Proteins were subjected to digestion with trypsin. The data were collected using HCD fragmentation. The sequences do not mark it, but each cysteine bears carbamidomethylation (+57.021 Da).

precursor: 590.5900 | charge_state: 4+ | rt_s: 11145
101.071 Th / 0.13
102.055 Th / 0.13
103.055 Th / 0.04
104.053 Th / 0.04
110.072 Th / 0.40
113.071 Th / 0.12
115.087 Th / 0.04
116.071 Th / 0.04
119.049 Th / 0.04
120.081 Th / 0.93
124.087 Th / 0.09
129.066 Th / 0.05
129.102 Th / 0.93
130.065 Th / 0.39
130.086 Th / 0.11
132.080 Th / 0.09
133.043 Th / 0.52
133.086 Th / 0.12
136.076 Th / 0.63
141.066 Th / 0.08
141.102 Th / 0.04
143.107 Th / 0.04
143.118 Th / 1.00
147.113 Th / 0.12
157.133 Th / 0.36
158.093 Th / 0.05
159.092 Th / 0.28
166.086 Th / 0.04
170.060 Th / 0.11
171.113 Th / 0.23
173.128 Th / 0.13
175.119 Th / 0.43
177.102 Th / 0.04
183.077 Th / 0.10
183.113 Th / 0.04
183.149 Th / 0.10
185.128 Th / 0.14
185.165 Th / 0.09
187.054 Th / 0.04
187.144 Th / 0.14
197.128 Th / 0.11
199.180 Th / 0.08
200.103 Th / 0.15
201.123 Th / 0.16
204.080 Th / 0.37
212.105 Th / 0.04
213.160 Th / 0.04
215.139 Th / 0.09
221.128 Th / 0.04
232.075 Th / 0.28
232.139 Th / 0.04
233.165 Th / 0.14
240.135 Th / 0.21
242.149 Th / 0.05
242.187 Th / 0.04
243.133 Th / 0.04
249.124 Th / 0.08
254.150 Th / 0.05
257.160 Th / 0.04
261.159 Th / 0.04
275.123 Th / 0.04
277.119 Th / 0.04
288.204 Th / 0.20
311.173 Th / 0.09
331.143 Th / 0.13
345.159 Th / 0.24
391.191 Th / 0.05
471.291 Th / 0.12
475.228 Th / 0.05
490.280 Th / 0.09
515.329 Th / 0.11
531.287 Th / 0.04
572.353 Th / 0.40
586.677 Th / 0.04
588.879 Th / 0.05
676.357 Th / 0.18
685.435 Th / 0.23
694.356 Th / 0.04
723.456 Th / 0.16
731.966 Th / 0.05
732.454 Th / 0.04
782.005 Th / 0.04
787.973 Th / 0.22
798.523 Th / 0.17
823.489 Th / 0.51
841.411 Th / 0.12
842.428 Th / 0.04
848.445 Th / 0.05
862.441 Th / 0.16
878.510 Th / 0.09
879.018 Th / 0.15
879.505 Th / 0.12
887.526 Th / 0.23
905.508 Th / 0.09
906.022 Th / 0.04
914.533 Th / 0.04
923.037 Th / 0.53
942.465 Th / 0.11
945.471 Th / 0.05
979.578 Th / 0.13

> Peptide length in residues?
It has 22 residues.

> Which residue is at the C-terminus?
Arginine [R].

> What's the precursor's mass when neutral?
2358.331 Da, obtained as 4 × (m/z − 1.00728).

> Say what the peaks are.
175.12 = y1 +R, 515.33 = y5, 572.35 = y6 +G, 685.44 = y7 +L, 798.52 = y8 +L, 723.46 = y13^2+, 787.97 = y14^2+ +E, 823.49 = y15^2+ +A, 887.53 = y16^2+ +Q, 923.04 = y17^2+ +A, 979.58 = y18^2+ +I, 171.11 = b2 +GL, 331.14 = b3 +C, 158.09 = y1-NH3, 257.16 = y2-NH3, 878.51 = y16-H2O^2+, 879.02 = y16-NH3^2+, 914.53 = y17-NH3^2+, 143.12 = a2, 242.15 = internal GLA, 345.16 = internal LCA, 101.07 = immonium Q, 102.06 = immonium E, 133.04 = immonium C(cam), 136.08 = immonium Y

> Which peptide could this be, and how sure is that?
#1 GLCAIAQAESLRYKLLGGLAVR, 99%

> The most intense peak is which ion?
m/z 143.118 is due to a2, that is, the first 2 residues (GL), charge 1+, minus CO.

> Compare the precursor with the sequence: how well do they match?
The error is +4.4 ppm, given a calculated m/z of 590.5874.